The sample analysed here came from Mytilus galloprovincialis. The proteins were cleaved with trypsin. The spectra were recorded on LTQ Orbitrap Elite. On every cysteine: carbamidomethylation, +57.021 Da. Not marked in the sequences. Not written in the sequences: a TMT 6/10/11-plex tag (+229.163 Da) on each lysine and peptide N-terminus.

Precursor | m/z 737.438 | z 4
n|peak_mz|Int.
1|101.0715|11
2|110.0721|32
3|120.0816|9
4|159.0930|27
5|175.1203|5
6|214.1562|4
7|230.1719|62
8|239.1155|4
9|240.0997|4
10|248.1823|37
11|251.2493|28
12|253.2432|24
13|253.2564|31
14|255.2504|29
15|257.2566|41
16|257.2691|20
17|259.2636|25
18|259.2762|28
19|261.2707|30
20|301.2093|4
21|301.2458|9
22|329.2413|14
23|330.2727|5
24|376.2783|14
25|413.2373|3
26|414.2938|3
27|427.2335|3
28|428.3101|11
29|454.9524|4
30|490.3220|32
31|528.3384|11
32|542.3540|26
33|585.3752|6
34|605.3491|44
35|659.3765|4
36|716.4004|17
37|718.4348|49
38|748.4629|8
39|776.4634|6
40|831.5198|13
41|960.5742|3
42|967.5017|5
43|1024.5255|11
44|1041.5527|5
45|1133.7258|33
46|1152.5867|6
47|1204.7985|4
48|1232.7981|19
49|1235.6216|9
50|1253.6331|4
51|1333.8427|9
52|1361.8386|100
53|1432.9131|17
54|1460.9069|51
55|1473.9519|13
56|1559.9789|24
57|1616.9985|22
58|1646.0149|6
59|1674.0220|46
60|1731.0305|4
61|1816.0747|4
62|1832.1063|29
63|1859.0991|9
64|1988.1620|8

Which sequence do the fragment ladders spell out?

In neutral form, the 4+ precursor at m/z 737.438 has a mass of 2945.723 Da.

For the y series, read from the C-terminus and start from water plus a proton (19.018):
y1 376.2783: +357.2605 = K(+229.16)
y2 490.3220: +114.0437 = N
y3 605.3491: +115.0271 = D
y4 718.4348: +113.0857 = L/I
y5 831.5198: +113.0850 = L/I
Gap from the last y ion to MH+: 2115.21 = an open gap

From a start of one proton (1.007), the b ions read from the N-terminal end:
b1 329.2413: +328.2340 = V with the terminal +229.16
b2 428.3101: +99.0688 = V
b3 542.3540: +114.0439 = N
b5 776.4634: +234.1094 = maybe A + Y, or F + S, or H + P; order not shown
b6 1133.7258: +357.2624 = K(+229.16)
b7 1232.7981: +99.0723 = V
b8 1361.8386: +129.0405 = E
b9 1460.9069: +99.0683 = V
b10 1559.9789: +99.0720 = V
b11 1616.9985: +57.0196 = G
b12 1674.0220: +57.0235 = G
b14 1988.1620: +314.1400 = maybe Q + W; order not shown

Across the two ladders, b 1988.1620 to the complement of y 831.5198: 128.06 = Q

Partial sequence: VVN(234.1094 Da)KVEVVGG(314.1400 Da)QLLDNK. L stands for leucine or isoleucine, which have the same mass.

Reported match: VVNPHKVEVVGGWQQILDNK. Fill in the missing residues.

234.1094 Da is PH, whose residues add up to 234.112.
314.1400 Da is WQ, whose residues add up to 314.138.
Its calculated mass is 2945.706 Da, and the precursor gives 2945.723.

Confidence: 99%
Fragment annotation: 1361.84 (b8), 230.17 (intact tag), 1460.91 (b9), 718.43 (y4), 1674.02 (b12), 605.35 (y3), 1133.73 (b6), 490.32 (y2), 110.07 (imm(H)), 159.09 (imm(W)), 542.35 (b3), 1559.98 (b10), 1617.00 (b11), 1232.80 (b7), 1432.91 (a9), 376.28 (y1), 329.24 (b1), 831.52 (y5), 101.07 (imm(Q)), 428.31 (b2), 1333.84 (a8), 301.25 (a1), 1988.16 (b14), 776.46 (b5), 1204.80 (a7)